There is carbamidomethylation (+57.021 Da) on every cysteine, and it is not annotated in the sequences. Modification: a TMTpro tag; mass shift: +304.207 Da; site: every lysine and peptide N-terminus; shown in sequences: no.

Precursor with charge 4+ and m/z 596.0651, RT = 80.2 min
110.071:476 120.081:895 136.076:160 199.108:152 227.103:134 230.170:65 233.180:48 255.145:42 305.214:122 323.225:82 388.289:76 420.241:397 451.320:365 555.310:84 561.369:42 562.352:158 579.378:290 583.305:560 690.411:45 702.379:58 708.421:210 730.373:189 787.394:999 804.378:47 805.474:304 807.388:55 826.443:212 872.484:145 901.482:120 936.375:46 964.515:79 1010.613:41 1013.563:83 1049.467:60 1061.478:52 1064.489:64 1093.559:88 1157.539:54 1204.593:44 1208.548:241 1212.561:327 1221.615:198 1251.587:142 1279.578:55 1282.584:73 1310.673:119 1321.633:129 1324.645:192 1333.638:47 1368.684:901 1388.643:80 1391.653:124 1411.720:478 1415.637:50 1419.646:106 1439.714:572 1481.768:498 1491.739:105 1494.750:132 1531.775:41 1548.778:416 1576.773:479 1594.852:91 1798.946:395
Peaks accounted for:
  451.32 y1
  579.38 y2
  708.42 y3
  805.47 y4
  1093.56 y6
  1221.62 y7
  1368.68 y8
  1481.77 y9
  1594.85 y10
  826.44 y11^2
  1798.95 y12
  420.24 b1
  583.31 b2
  730.37 b3
  787.39 b4
  1013.56 b6
  1439.71 b9
  1576.77 b10
  561.37 y2-H2O
  562.35 y2-NH3
  690.41 y3-H2O
  1204.59 y7-NH3
  555.31 a2
  702.38 a3
  1411.72 a9
  1548.78 a10
  199.11 int. PE-CO
  227.10 int. PE
  110.07 imm. H
  120.08 imm. F
  136.08 imm. Y
  305.21 whole tag
What it could be:
- DYFGLIFQEHPEQK with a sodium ion in place of a proton (+21.982 Da) (unlocalised)	0.90
Protein: Erythrocyte membrane protein band 4.1-like 2 (Epb41l2, A0A0G2K162); Residues: 252-265; Species: Rattus norvegicus; Observed mass: 2380.231 Da

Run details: The specimen is from Rattus norvegicus. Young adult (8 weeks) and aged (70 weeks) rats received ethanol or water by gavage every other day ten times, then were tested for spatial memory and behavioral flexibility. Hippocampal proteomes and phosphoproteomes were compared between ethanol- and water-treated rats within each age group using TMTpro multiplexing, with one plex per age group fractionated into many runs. Sample details: material: hippocampus; time: aged (70 weeks old at start); tmt mix: ethanol gavage and water gavage rats; fraction: 7. Digestion protease: trypsin. For these measurements the instrument was Q Exactive HF.